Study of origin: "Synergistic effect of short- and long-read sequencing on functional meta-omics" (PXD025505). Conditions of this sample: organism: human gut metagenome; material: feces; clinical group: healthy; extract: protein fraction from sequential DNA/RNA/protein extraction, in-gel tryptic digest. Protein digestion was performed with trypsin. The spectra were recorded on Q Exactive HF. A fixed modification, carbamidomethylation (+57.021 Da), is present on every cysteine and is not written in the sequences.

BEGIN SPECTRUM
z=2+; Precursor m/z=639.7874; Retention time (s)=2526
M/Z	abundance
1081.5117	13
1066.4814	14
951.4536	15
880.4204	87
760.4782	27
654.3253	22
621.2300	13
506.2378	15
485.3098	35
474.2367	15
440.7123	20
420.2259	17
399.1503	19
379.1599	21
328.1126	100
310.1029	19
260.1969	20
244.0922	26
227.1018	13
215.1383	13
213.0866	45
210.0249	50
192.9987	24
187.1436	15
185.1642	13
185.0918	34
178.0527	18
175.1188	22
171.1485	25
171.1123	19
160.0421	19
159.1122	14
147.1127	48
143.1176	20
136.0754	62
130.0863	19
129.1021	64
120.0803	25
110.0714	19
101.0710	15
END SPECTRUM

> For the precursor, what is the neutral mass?
A neutral mass of 1277.560 Da follows from (m/z − 1.00728) × 2.

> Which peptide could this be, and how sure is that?
DPDAPEYACIK (confidence 99%)

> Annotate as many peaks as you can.
m/z 147.1127: y1 +K
m/z 260.1969: y2 +I
m/z 420.2259: y3 +C
m/z 654.3253: y5 +YA
m/z 880.4204: y7 +PE
m/z 440.7123: y7++
m/z 951.4536: y8 +A
m/z 1066.4814: y9 +D
m/z 213.0866: b2 +DP
m/z 328.1126: b3 +D
m/z 399.1503: b4 +A
m/z 129.1021: y1-H2O
m/z 130.0863: y1-NH3
m/z 474.2367: y4-NH3
m/z 310.1029: b3-H2O
m/z 185.0918: a2
m/z 227.1018: internal PE
m/z 621.2300: internal PEYAC
m/z 136.0754: imm Y

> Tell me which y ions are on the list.
y1, y2, y3, y5, y7, y8 and y9.

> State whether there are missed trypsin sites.
No, none.